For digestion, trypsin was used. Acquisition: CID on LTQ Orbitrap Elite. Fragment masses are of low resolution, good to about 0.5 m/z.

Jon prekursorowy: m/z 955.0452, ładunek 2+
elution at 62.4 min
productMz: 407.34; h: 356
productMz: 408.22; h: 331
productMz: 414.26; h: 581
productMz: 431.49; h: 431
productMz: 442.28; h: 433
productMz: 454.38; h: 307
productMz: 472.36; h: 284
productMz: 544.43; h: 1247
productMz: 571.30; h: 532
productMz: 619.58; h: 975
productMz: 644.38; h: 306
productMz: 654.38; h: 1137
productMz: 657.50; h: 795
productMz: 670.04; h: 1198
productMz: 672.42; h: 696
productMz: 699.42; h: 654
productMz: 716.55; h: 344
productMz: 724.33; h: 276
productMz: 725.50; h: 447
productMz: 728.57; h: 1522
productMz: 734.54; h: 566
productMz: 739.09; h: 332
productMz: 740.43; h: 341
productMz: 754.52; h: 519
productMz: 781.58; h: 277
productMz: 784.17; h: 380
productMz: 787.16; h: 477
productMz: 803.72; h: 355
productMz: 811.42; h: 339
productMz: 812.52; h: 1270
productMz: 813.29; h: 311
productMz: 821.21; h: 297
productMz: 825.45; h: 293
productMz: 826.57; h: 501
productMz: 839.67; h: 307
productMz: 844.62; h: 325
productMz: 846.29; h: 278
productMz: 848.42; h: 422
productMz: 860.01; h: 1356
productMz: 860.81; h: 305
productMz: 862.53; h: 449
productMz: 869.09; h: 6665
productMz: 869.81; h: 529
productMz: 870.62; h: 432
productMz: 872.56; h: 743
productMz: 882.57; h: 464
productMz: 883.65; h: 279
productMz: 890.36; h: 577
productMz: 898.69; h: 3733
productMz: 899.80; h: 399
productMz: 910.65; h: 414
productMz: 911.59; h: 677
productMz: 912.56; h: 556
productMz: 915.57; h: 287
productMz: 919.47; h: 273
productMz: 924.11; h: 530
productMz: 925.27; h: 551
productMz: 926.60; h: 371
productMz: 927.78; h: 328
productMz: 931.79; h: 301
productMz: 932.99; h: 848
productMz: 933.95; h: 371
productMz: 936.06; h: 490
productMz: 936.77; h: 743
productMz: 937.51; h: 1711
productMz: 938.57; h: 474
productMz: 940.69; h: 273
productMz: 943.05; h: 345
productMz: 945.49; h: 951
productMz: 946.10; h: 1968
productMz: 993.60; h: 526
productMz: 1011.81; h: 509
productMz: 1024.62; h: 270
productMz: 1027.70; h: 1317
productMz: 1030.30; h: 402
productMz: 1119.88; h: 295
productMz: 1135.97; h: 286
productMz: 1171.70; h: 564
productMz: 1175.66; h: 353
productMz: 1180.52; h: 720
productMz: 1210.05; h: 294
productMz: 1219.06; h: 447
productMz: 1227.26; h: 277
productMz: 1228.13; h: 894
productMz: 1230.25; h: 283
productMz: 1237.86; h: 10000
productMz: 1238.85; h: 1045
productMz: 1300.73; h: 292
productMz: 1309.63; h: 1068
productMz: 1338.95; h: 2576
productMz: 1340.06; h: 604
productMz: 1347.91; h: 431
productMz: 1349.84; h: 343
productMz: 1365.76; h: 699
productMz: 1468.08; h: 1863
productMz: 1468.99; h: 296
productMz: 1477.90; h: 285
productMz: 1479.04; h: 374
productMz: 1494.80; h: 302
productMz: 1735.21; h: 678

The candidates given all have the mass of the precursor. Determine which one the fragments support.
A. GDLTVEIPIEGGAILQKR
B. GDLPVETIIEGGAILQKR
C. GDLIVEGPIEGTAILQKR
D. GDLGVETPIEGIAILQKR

The answer is D. Matching the b and y ions to the spectrum gives 12 for A, 12 for B, 11 for C and 24 for D.

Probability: 99%
Interpreted peaks:
mz,ion
1237.86,y11
869.09,y16++
898.69,y8
1338.95,y12
946.10,p-H2O++
1468.08,y13
728.57,y6
1027.70,y9
812.52,y15++
544.43,y4
670.04,y12++
654.38,b7-H2O
1238.85,y11 iso1
619.58,y11++
657.50,y5
1365.76,b14
672.42,b7
1340.06,y12 iso1
734.54,y13++
571.30,b6
993.60,b10-H2O
882.57,b9
442.28,b5
431.49,y3
899.80,y8 iso1
1479.04,b15
926.60,y17++
644.38,a7
1468.99,y13 iso1
883.65,b9 iso1